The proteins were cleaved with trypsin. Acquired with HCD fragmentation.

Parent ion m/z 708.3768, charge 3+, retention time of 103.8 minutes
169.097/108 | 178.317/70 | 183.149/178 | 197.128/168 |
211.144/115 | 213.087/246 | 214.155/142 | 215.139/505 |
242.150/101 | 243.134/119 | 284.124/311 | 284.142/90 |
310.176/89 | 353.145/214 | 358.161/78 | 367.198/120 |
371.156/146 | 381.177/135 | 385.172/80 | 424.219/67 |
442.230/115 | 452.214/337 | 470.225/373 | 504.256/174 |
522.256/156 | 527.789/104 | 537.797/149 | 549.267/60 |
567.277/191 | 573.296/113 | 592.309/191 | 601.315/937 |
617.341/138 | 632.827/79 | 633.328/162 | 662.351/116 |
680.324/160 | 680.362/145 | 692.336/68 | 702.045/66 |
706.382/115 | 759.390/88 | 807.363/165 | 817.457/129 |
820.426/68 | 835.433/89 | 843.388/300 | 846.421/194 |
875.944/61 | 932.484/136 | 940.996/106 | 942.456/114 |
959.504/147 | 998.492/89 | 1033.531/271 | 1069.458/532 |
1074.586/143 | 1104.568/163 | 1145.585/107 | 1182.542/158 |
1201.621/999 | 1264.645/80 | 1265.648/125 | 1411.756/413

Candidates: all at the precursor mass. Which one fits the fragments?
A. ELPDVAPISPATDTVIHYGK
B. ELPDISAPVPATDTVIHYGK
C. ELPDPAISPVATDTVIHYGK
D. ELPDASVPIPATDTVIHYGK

Select D (ELPDASVPIPATDTVIHYGK).

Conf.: 90%
Annotation: 367.20: y(3)+, 504.26: y(4)+, 617.34: y(5)+, 817.46: y(7)+, 932.48: y(8)+, 1033.53: y(9)+, 1104.57: y(10)+, 1201.62: y(11)+, 601.32: y(11)++, 1411.76: y(13)+, 706.38: y(13)++, 941.00: y(18)++, 243.13: b(2)+, 592.31: y(11)-H2O++, 215.14: a(2)+, 284.12: internal PDA, 371.16: internal PDAS, 385.17: internal PATD, 470.23: internal PDASV, 567.28: internal PDASVP
Looks chimeric with: LEDVLSGAVNWGR (2+), giving 358.16: b(3)+, 759.39: y(7)+, 846.42: y(8)+, 959.50: y(9)+